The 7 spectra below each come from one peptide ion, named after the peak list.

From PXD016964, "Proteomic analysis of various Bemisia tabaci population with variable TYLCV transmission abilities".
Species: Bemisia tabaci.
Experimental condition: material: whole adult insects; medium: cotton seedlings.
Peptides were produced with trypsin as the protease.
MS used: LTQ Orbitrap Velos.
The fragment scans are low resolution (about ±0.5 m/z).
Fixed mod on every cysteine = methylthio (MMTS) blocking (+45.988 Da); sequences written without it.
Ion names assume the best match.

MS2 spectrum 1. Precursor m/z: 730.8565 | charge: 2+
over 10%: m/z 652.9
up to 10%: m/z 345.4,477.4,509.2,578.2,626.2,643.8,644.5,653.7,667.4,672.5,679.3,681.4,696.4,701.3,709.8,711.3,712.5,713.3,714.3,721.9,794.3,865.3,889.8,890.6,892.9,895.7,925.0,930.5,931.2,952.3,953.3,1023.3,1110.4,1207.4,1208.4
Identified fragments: 679.3 y6+; 794.3 y7+ +D; 952.3 y9+ +SA; 1023.3 y10+ +A; 1207.4 y12+ +PS; 652.9 y13++ +P; 681.4 y14++ +G; 509.2 b6+; 667.4 b8+ +SA; 721.9 parent-H2O++; 953.3 y9+ isotope; 1208.4 y12+ isotope
Best match: VGPPSASADTTSNTR
Est. probability: 90%
Other contenders: none close
Protein match: Ras-related protein Rab-1A (BEMITA_LOCUS10256, A0A9P0C637) | Measured neutral mass: 1459.698 Da

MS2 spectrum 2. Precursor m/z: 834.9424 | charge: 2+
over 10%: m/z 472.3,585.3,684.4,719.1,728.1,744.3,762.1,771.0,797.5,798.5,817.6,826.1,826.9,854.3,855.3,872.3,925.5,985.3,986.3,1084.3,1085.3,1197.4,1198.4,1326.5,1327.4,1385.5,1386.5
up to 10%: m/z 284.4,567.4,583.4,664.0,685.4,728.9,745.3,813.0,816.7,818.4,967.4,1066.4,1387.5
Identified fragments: 284.4 y2+ +HK; 744.3 y6+; 872.3 y7+ +Q; 985.3 y8+ +I; 1084.3 y9+ +V; 1197.4 y10+ +I; 1326.5 y11+ +E; 664.0 y11++; 728.1 y12++ +K; 472.3 b4+; 585.3 b5+ +I; 684.4 b6+ +V; 797.5 b7+ +I; 925.5 b8+ +Q; 1385.5 b12+; 762.1 b13++ +H; 854.3 y7-H2O+; 855.3 y7-NH3+; 967.4 y8-H2O+; 1066.4 y9-H2O+; 567.4 b5-H2O+; 826.1 parent-H2O++; 685.4 b6+ isotope; 745.3 y6+ isotope; 798.5 b7+ isotope; 986.3 y8+ isotope; 1085.3 y9+ isotope; 1198.4 y10+ isotope; 1327.4 y11+ isotope; 1386.5 b12+ isotope
Best match: TLKEIVIQSEEDHK
Est. probability: 99%
Other contenders: none close
Protein match: Myosin tail domain-containing protein (BEMITA_LOCUS10627, A0A9P0ADE7) | Measured neutral mass: 1667.870 Da

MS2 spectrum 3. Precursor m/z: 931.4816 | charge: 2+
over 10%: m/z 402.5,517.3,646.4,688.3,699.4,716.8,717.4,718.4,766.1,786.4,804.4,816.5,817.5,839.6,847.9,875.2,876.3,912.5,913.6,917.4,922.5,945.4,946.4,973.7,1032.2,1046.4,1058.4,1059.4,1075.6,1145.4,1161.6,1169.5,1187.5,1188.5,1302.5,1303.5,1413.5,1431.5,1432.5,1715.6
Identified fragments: 402.5 y3+ +RVK; 517.3 y4+ +D; 646.4 y5+ +E; 717.4 y6+ +A; 816.5 y7+ +V; 945.4 y8+ +E; 1058.4 y9+ +L; 1187.5 y10+ +E; 1302.5 y11+ +D; 1431.5 y12+ +E; 716.8 y12++; 766.1 y13++ +V; 839.6 y14++ +F; 875.2 y15++ +A; 804.4 b7+; 917.4 b8+ +L; 1046.4 b9+ +E; 1145.4 b10+ +V; 1715.6 b15+; 699.4 y6-H2O+; 1169.5 y10-H2O+; 1413.5 y12-H2O+; 786.4 b7-H2O+; 922.5 parent-H2O++; 718.4 y6+ isotope; 817.5 y7+ isotope; 946.4 y8+ isotope; 1059.4 y9+ isotope; 1188.5 y10+ isotope; 1303.5 y11+ isotope; 1432.5 y12+ isotope
Best match: LAFVEDELEVAEDRVK
Est. probability: 99%
Other contenders: none close
Measured neutral mass: 1860.949 Da

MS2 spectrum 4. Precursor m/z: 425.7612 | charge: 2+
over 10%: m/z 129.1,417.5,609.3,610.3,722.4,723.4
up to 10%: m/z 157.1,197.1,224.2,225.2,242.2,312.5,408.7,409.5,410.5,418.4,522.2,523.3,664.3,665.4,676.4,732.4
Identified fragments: 522.2 y4+; 609.3 y5+ +S; 722.4 y6+ +I; 242.2 b2+ +KI; 676.4 b6+; 157.1 y1-H2O+; 224.2 b2-H2O+; 225.2 b2-NH3+; 523.3 y4+ isotope; 610.3 y5+ isotope; 723.4 y6+ isotope
Best match: KISLSFR
Est. probability: 99%
Other contenders: none close
Protein match: Troponin T (BEMITA_LOCUS5812, A0A9P0C9B1) | Measured neutral mass: 849.508 Da

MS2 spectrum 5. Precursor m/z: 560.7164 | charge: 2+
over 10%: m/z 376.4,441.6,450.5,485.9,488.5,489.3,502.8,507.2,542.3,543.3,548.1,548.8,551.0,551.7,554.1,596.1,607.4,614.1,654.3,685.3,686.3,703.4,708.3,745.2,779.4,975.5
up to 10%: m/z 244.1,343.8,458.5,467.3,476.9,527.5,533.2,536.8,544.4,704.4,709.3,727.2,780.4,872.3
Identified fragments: 376.4 y3+ +DQN; 507.2 y4+ +M; 654.3 y5+ +F; 467.3 b4+; 614.1 b5+ +F; 745.2 b6+ +M; 244.1 y2-NH3+; 596.1 b5-H2O+; 727.2 b6-H2O+; 551.7 parent-H2O++
Best match: DSYTFMDQN
Est. probability: 90%
Other contenders: none close
Protein match: NADH dehydrogenase [ubiquinone] iron-sulfur protein 5 (BEMITA_LOCUS10996, A0A9P0F521) | Measured neutral mass: 1119.418 Da

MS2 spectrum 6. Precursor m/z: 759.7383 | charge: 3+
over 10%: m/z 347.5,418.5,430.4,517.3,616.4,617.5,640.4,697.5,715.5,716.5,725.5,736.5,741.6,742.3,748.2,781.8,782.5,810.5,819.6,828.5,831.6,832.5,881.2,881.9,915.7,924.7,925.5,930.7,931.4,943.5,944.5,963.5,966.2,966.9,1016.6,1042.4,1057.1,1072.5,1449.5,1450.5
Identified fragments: 418.5 y4+; 517.3 y5+ +V; 616.4 y6+ +V; 715.5 y7+ +V; 1072.5 y10+ +EDI; 819.6 y15++; 924.7 y17++ +PL; 430.4 b4+; 640.4 b6+ +PL; 1042.4 b10+; 1449.5 b13+ +YED; 831.6 b15++ +IV; 881.2 b16++ +V; 930.7 b17++ +V; 966.2 b18++ +A; 1016.6 b19++ +T; 1057.1 b20-H2O++; 697.5 b7+ or y7-H2O+; 725.5 y13++ or b13++; 781.8 b14++ or y14-H2O++; 828.5 b8+ or y8+; 943.5 b9+ or y9+; 617.5 y6+ isotope; 716.5 y7+ isotope; 1450.5 b13+ isotope
Best match: LTSQPLGMDVYEDIVVVATVK
Est. probability: 99%
Other contenders: none close
Protein match: Actin-interacting protein 1 (BEMITA_LOCUS7366, A0A9P0ABW5) | Measured neutral mass: 2276.193 Da

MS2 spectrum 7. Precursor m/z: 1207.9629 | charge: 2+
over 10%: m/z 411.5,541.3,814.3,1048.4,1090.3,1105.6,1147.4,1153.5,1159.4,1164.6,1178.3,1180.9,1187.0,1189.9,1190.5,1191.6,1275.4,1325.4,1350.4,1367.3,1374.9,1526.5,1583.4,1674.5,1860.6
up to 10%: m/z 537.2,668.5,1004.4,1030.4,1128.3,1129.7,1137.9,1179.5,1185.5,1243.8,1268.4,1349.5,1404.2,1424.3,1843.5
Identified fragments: 1048.4 y9+; 1268.4 y11+ +GY; 1325.4 y12+ +G; 1526.5 y14+ +SN; 1583.4 y15+ +G; 1860.6 y18+ +GGY; 1090.3 b12+; 1147.4 b13+ +G; 1367.3 b15+ +GY; 1424.3 b16+ +G; 1674.5 b18+ +SY; 1843.5 y18-NH3+; 537.2 b6-H2O+; 814.3 b9-H2O+; 1349.5 b15-H2O+; 1350.4 b15-NH3+
Best match: GGYGGYGGYGSNGGYGSYGDYNSW
Est. probability: 90%
Other contenders: none close
Protein match: Uncharacterized protein (BEMITA_LOCUS3394, A0A9P0A113) | Measured neutral mass: 2413.911 Da